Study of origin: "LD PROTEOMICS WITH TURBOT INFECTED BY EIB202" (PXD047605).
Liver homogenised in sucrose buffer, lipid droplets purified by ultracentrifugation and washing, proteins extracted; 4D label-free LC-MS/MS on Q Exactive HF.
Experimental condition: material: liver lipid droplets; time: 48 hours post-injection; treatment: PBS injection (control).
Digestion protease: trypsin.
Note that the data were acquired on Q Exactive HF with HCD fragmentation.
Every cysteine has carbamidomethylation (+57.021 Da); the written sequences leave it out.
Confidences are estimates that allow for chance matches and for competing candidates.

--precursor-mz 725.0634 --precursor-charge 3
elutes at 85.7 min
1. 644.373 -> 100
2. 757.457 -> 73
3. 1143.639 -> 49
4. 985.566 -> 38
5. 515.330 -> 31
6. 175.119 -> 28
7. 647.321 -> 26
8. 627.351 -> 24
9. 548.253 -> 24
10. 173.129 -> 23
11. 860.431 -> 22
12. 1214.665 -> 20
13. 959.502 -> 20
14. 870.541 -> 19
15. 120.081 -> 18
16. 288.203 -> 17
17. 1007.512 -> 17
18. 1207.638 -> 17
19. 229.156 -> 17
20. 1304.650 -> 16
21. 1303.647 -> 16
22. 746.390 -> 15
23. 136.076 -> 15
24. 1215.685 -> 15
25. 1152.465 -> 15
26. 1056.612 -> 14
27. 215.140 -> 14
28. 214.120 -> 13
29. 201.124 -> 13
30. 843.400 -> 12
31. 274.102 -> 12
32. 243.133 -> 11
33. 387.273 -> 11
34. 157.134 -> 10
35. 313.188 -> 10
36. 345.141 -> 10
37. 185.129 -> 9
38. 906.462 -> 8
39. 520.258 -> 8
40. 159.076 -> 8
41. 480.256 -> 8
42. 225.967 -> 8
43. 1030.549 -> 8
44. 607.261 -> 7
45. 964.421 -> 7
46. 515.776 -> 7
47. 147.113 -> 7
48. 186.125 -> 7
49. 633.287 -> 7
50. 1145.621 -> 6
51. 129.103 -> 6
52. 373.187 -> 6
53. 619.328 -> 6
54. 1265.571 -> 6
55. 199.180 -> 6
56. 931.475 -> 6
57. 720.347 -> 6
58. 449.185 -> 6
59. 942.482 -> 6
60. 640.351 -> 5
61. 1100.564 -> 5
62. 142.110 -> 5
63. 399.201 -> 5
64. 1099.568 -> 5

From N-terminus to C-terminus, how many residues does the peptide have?
Peptide length = 20 residues.

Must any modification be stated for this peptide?
No, none.

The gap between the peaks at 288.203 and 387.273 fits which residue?
The residue mass of valine (V) is 99.068, which matches the gap of 99.070.

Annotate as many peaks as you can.
ion	m/z
immonium Y	136.076
int. AS	159.076
y1	175.119
int. VN-CO	186.125
int. VN	214.120
int. IE-CO	215.140
int. IE	243.133
int. SAD	274.102
y2	288.203
int. VVN	313.188
int. ASAD	345.141
y3	387.273
b4	449.185
y4	515.330
a5	520.258
b5	548.253
a6	619.328
y5-NH3	627.351
int. PMVVVN	640.351
y5	644.373
b6	647.321
b7	746.390
y6	757.457
b8-NH3	843.400
b8	860.431
y7	870.541
b9-NH3	942.482
b9	959.502
y8	985.566
b10	1030.549
y9	1056.612
b11-H2O	1099.568
b11-H2O isotope	1100.564
y10	1143.639
y11	1214.665
b13	1303.647
b13 isotope	1304.650

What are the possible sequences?
YGPMVVVNVASADLIEQVLR
Conf.: high